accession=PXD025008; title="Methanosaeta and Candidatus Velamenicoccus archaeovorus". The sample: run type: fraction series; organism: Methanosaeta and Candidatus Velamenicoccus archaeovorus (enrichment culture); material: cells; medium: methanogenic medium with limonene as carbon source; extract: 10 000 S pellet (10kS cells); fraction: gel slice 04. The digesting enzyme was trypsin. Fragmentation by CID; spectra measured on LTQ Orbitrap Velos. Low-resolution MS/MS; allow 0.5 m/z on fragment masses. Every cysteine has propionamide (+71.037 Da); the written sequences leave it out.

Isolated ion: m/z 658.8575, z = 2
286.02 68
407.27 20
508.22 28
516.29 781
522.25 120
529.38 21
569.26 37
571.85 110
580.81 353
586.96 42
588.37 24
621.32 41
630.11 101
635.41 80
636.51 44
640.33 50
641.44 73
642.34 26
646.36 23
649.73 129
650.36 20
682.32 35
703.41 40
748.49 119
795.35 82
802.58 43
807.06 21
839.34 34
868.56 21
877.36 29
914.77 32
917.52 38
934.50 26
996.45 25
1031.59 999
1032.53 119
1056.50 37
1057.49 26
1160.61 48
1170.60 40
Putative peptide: GVEPGELIDFIK
Confidence: high
Mods: none
Formula: C61H97N13O19
Theoretical neutral mass: 1315.7024 Da
Precursor mass error: -1.5 ppm
Intensity explained: 83%
Cleavages seen: 10 of 11
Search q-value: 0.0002
Order not shown by the fragments: G5-E6
Assigned peaks:
- b3, 286.02
- y3, 407.27
- y9^2+, 516.29
- y4, 522.25
- b6, 569.26
- y10-18^2+, 571.85
- y10^2+, 580.81
- y11^2+, 630.11
- y5, 635.41
- parent-18^2+, 649.73
- b7, 682.32
- y6, 748.49
- b8, 795.35
- y8-17, 917.52
- y8, 934.50
- y9, 1031.59
- y9 iso1, 1032.53
- b10, 1057.49
- y10, 1160.61
- b11, 1170.60